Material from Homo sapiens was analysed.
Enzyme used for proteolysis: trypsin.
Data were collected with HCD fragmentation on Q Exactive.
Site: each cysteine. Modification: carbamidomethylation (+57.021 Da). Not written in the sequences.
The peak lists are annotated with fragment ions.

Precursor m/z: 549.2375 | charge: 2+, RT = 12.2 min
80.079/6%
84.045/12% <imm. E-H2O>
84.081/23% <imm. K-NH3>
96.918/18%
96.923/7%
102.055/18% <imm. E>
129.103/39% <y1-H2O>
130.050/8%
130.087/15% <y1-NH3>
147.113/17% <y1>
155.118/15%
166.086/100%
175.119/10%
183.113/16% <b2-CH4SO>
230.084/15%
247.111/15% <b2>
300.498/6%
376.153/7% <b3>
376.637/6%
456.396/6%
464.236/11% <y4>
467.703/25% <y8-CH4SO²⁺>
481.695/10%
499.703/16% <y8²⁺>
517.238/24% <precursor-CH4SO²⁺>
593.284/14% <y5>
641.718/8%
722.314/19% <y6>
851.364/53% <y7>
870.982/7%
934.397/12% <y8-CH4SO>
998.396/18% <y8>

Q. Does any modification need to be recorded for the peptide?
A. Yes, report oxidation on M2.

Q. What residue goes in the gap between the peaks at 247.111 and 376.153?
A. That is a gap of 129.042, so it matches glutamate (E) (residue mass 129.043).

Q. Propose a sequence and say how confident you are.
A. VM(ox)EEESTEK
Assignment confidence: 99%

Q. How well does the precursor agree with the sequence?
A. From the calculated m/z, 549.2370, an error of +0.9 ppm follows.

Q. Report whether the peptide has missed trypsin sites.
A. Count: 0.